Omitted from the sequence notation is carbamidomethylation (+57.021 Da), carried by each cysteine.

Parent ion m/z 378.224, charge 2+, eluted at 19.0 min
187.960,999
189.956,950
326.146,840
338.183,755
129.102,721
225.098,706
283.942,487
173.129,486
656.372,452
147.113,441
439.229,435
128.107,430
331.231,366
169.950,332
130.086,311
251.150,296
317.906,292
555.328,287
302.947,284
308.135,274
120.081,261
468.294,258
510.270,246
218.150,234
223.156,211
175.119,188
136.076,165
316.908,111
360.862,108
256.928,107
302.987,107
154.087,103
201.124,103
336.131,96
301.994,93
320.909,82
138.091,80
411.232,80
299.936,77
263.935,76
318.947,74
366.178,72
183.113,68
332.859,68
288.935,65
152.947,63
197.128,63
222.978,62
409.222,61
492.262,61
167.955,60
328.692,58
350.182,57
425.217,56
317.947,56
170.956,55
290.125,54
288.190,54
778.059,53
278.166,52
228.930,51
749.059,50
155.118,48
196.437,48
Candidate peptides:
  VTSHLAK - 99%
PTMs: none
Formula: C33H58N10O10
Theoretical neutral mass: 754.4337 Da
Protein match: Aspartate ammonia-lyase, putative (TDE_1993, Q73L72)
Observed mass: 754.433 Da
Interpreted peaks:
y1-H2O+	129.102
y1-NH3+	130.086
y1+	147.113
a2+	173.129
b2-H2O+	183.113
b2+	201.124
y2+	218.150
y5++	278.166
int. TSH-H2O	308.135
int. TSH	326.146
y6++	328.692
y3+	331.231
int. SHL	338.183
int. SHLA	409.222
b4+	425.217
int. TSHL	439.229
y4+	468.294
y5+	555.328
y6+	656.372

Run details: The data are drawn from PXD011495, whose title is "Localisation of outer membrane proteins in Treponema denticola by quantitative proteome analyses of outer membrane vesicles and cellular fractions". The sample under study is from Treponema denticola ATCC 35405. Sample conditions: strain: ATCC 35405. Enzyme used for proteolysis: trypsin. The peptides were measured on Q Exactive.